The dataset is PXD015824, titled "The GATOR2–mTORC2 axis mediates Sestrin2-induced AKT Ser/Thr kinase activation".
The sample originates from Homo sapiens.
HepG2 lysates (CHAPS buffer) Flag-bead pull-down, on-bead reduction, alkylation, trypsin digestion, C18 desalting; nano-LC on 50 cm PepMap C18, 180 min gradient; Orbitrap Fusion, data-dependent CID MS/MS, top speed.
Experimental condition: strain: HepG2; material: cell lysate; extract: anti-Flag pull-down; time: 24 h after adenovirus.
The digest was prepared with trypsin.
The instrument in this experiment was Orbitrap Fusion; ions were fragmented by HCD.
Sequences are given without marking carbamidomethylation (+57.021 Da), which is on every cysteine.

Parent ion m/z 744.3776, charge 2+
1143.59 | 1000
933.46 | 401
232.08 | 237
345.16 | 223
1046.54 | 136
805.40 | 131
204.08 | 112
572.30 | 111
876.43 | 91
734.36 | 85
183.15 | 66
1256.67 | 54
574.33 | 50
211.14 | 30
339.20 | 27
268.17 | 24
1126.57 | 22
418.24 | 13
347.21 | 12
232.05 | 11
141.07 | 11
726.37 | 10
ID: CALPLGAACGVATAR
Match confidence: firm, 99%
Other possibilities: none
Modified residues: only the fixed ones
Chemical formula: C61H106N20O19S2
Mass error: +1.5 ppm
Intensity explained: 99%
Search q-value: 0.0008
Taxon: Homo sapiens
Neutral mass: 1486.741 Da
Stretches of unproven order: C1-A2, G10-V11, T13-R15
Peak labels: [(183.15, "internal LP-CO"), (204.08, "a2"), (211.14, "internal LP"), (232.08, "b2"), (268.17, "internal PLG"), (339.20, "internal PLGA"), (345.16, "b3"), (347.21, "y3"), (418.24, "y4"), (572.30, "y12²⁺"), (574.33, "y6"), (734.36, "y7"), (805.40, "y8"), (876.43, "y9"), (933.46, "y10"), (1046.54, "y11"), (1126.57, "y12-NH3"), (1143.59, "y12"), (1256.67, "y13")]